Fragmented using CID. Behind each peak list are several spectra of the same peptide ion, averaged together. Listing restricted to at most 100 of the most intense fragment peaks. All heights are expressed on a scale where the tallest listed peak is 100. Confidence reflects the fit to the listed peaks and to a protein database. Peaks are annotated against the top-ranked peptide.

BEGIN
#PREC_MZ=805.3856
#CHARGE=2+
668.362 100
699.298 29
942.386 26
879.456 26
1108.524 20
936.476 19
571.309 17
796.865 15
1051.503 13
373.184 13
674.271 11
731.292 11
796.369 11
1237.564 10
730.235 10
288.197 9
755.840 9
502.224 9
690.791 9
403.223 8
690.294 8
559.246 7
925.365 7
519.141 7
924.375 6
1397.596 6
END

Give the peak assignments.
668.362 → y6
699.298 → y13²⁺
942.386 → b9
879.456 → y8
1108.524 → y11
936.476 → y9
571.309 → y5
796.865 → precursor-NH3²⁺
1051.503 → y10
373.184 → b3
674.271 → b6
731.292 → b7
796.369 → precursor-H2O²⁺
1237.564 → y12
288.197 → y2
755.840 → y14²⁺
502.224 → b4
690.791 → y13-NH3²⁺
403.223 → y3
690.294 → y13-H2O²⁺
559.246 → b5
925.365 → b9-NH3
924.375 → b9-H2O
1397.596 → y13

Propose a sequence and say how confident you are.
VLC[Carbamidomethyl]EGN[Deamidated]GPNPPADLR
Estimated confidence: 99%
Next best: none